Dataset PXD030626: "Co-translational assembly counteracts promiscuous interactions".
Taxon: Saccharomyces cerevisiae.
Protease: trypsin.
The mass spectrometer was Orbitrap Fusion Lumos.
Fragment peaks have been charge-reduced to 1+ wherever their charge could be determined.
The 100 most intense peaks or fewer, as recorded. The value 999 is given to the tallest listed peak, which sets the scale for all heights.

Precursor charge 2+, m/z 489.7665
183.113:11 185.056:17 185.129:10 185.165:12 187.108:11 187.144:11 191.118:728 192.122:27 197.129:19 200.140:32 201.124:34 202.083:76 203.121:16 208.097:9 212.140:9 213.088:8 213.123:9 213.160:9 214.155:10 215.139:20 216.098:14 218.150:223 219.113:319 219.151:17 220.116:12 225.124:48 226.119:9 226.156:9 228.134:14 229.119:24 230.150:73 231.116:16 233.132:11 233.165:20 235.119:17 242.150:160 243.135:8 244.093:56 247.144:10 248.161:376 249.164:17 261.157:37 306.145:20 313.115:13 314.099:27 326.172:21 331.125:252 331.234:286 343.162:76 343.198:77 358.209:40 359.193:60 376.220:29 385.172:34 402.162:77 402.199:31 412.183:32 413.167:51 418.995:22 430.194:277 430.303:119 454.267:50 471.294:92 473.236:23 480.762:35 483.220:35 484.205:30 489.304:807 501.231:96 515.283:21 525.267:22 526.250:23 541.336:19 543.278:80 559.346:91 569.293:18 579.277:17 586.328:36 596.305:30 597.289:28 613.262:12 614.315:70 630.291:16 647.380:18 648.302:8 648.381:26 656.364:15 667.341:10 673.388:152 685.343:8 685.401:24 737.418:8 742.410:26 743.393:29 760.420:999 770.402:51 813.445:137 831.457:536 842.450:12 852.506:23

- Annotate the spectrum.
    218.150 y2 +AK
  331.234 y3 +I
  430.303 y4 +V
  559.346 y5 +E
  673.388 y6 +N
  760.420 y7 +S
  831.457 y8 +A
  219.113 b2 +FA
  306.145 b3 +S
  648.302 b6 +NEV
  200.140 y2-H2O
  201.124 y2-NH3
  541.336 y5-H2O
  656.364 y6-NH3
  742.410 y7-H2O
  813.445 y8-H2O
  630.291 b6-H2O
  191.118 a2
  480.762 precursor-H2O 2+
  185.129 int(IA)
  185.165 int(VI-CO)
  202.083 int(SN)
  213.160 int(VI)
  216.098 int(NE-CO)
  229.119 int(EV)
  244.093 int(NE)
  313.115 int(SNE-H2O)
  331.125 int(SNE)
  343.162 int(NEV)
  402.162 int(ASNE)
  430.194 int(SNEV)
  192.122 a2 iso1
  219.151 y2 iso1
  220.116 b2 iso1

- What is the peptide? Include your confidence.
  #1 FASNEVIAK [secure]

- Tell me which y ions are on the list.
  y2, y3, y4, y5, y6, y7 and y8.